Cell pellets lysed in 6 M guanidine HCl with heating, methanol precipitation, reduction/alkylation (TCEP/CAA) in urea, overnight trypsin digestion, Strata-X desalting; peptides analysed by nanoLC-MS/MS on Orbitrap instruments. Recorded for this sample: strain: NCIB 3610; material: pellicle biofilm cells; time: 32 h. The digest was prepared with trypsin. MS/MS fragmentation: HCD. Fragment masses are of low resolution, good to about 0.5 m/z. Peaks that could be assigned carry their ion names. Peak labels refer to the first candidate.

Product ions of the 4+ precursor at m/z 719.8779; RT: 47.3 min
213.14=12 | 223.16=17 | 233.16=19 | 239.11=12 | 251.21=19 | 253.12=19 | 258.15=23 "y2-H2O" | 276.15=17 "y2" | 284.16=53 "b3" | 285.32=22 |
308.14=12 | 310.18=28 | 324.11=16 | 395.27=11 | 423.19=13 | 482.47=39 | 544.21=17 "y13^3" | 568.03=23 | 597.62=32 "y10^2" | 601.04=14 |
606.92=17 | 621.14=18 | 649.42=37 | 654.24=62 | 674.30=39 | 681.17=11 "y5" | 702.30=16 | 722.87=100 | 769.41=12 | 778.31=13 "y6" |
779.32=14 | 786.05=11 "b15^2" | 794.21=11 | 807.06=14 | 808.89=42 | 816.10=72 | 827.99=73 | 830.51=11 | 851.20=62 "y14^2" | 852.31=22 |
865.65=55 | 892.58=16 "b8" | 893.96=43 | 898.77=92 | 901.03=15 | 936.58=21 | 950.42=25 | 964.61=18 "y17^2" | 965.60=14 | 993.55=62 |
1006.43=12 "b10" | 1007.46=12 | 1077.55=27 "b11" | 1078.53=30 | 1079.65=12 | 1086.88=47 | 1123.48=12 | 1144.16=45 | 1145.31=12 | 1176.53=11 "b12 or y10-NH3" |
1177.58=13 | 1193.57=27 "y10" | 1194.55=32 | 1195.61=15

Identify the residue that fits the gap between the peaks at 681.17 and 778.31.
Delta = 97.14; match: proline (P) (residue mass 97.05).

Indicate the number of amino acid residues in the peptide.
Number of residues: 26.

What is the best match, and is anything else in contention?
AIVIGHDWGGAVAWHLASTRPEYLEK
How sure: 99%

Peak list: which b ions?
b3, b8, b10, b11 and b15.

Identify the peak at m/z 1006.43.
m/z 1006.43 is labelled b10, which refers to the first 10 residues (AIVIGHDWGG), charge 1+.